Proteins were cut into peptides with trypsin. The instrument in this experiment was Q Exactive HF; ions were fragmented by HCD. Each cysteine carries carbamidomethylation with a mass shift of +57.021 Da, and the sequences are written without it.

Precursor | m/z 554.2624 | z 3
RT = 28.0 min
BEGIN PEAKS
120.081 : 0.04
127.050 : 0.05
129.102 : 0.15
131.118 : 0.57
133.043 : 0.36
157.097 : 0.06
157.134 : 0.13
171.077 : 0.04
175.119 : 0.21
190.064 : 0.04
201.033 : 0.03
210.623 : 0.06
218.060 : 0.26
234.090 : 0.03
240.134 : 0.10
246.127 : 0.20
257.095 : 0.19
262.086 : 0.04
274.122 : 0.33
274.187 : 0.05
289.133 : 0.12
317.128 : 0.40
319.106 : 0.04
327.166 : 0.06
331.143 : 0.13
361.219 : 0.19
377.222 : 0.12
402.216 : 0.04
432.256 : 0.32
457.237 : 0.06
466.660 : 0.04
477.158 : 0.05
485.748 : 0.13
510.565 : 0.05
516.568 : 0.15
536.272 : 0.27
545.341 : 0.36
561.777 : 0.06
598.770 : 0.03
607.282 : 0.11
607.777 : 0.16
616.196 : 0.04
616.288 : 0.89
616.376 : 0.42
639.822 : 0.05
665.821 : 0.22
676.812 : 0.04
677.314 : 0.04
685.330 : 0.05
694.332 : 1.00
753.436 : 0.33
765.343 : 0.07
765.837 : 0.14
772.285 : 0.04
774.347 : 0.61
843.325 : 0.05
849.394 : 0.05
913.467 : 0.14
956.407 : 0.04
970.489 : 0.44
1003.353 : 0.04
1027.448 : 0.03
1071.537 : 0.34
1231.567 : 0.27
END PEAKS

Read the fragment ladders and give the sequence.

The neutral mass is 1659.765 Da for the 3+ precursor at m/z 554.2624.

Reading from the C-terminal end, the y series starts at water plus a proton (19.018):
y1 175.119: +156.101 = R
y2 274.187: +99.068 = V
y3 361.219: +87.032 = S
y4 432.256: +71.037 = A
y5 545.341: +113.085 = L/I
y6 616.376: +71.035 = A
y7 753.436: +137.060 = H
y8 913.467: +160.031 = C(+57.02)
y9 970.489: +57.022 = G
y10 1071.537: +101.048 = T
y11 1231.567: +160.030 = C(+57.02)
From the last y ion to the intact peptide (MH+): 429.21 = a stretch of undetermined residues

From a start of one proton (1.007), the b ions read from the N-terminal end:
b2 274.122: +273.115 = possibly C(+57.02) + L/I, or S + W
b3 331.143: +57.021 = G

Between the cleavages of b 331.143 and y 1231.567, by the precursor mass: 99.07 = V

Putting the steps together: <gap 273.115>GVCTGCHALASVR. This is not a full sequence. L = Leu or Ile.

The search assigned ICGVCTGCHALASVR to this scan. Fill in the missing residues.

273.115 Da is IC[Carbamidomethyl], whose residues add up to 273.115.
Total: 1659.764 Da calculated, 1659.765 Da from the precursor.

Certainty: near certain, 99%
Ion assignments: 129.102 int GV-CO | 133.043 C(cam) immonium | 157.097 int GV | 175.119 y1 | 190.064 int CG-CO | 218.060 int CG | 234.090 int CT-CO | 246.127 a2 | 262.086 int CT | 274.122 b2 | 274.187 y2 | 317.128 int CGV | 319.106 int CTG | 331.143 b3 | 361.219 y3 | 377.222 y7^2 | 432.256 y4 | 457.237 y8^2 | 477.158 int CGVC | 485.748 y9^2 | 516.568 y14^3 | 536.272 y10^2 | 545.341 y5 | 607.282 y11-H2O^2 | 607.777 y11-NH3^2 | 616.288 y11^2 | 616.376 y6 | 665.821 y12^2 | 685.330 y13-H2O^2 | 694.332 y13^2 | 753.436 y7 | 765.343 y14-H2O^2 | 765.837 y14-NH3^2 | 774.347 y14^2 | 913.467 y8 | 970.489 y9 | 1071.537 y10 | 1231.567 y11